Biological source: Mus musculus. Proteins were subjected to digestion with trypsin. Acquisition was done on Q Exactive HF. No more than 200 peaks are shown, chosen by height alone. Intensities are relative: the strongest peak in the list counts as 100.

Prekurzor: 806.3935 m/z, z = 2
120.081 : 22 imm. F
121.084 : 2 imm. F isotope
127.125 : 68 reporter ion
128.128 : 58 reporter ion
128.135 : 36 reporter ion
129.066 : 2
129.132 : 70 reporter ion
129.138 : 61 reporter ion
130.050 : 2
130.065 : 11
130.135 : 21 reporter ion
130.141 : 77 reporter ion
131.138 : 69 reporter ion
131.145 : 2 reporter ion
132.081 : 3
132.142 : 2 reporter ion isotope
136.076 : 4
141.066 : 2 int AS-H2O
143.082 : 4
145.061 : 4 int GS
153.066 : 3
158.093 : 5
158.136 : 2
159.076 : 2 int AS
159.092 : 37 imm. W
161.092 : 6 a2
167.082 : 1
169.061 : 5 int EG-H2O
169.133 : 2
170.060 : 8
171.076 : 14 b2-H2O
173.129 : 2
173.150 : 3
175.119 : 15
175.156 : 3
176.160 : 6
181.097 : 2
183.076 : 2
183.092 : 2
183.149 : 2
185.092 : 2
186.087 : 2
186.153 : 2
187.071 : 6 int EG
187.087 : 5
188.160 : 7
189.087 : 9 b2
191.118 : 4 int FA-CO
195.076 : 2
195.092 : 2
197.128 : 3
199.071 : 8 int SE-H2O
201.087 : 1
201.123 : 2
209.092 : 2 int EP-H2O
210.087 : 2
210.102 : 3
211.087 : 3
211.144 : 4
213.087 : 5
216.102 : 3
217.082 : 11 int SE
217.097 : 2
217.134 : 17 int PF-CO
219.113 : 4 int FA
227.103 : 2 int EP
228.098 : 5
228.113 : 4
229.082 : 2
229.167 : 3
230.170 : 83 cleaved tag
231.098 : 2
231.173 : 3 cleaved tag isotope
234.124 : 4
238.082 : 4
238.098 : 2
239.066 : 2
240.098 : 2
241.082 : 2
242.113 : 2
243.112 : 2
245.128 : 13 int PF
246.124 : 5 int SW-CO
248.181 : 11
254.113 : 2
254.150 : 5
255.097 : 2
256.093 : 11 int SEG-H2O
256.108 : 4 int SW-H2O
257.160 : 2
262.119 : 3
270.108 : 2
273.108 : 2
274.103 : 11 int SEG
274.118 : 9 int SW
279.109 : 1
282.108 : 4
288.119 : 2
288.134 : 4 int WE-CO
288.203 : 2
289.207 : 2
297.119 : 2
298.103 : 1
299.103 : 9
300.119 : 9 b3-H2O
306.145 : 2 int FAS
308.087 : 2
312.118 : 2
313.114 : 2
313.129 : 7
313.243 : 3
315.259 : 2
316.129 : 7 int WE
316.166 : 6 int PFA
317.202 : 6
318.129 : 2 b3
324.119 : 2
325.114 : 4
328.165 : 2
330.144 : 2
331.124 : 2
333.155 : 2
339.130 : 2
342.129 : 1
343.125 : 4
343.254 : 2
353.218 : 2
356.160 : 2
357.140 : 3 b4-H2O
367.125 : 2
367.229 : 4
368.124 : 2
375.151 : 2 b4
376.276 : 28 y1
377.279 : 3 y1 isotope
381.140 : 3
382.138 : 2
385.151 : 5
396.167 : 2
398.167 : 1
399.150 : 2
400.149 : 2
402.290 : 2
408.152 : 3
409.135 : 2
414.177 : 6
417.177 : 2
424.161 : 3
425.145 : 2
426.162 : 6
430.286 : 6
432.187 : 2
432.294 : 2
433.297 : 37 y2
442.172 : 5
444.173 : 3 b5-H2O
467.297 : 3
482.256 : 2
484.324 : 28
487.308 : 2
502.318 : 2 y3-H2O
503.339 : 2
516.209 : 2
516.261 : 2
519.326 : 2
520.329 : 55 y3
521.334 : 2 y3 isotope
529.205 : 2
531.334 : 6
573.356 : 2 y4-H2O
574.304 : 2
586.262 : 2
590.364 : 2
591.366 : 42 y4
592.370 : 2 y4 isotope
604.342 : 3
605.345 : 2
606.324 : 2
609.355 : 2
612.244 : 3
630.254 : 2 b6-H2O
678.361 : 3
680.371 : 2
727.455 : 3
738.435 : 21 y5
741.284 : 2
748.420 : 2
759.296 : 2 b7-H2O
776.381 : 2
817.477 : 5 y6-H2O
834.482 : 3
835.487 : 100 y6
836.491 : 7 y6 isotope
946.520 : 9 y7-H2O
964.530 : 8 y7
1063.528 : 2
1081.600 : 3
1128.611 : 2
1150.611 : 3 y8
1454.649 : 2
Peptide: TSEGSWEPFASGK(+229.16)
Posterior probability: 0.99
Elemental formula: C69[13C]4H107N16[15N]O24
Precursor mass error: -3.4 ppm
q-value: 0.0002
Protein: Transthyretin (Ttr, P07309)
Taxon: Mus musculus
Measured neutral mass: 1610.772 Da
Stretches of unproven order: T1-S2